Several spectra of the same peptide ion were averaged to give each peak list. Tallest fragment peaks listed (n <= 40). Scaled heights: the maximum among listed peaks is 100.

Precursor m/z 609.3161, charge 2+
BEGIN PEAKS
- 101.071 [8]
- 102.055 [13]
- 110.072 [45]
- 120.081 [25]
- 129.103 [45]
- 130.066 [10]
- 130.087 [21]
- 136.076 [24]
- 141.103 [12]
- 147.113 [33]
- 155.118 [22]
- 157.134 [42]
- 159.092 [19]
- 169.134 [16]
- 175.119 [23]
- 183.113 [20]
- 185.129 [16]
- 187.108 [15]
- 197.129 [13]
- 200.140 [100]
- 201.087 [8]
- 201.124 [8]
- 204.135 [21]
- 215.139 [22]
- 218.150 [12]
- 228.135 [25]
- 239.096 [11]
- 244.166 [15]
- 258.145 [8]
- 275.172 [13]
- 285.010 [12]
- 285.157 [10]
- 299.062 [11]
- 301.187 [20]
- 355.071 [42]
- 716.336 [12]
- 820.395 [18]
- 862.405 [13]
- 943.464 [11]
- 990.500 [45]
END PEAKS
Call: NIGISAHIDAGK with a sodium ion in place of a proton (+21.982 Da); the site is not settled
Certainty: secure
Species: Escherichia coli
What each peak is: 110.072 Imm-H; 129.103 y1-H2O; 130.087 y1-NH3; 147.113 y1; 183.113 internal IS-H2O; 187.108 y2-NH3; 200.140 a2; 201.124 internal IS; 204.135 y2; 228.135 b2; 258.145 y3-NH3; 275.172 y3; 285.157 b3; 716.336 y7-NH3; 820.395 y8; 943.464 b9; 990.500 y10

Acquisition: Sample: Escherichia coli. Ions fragmented via HCD.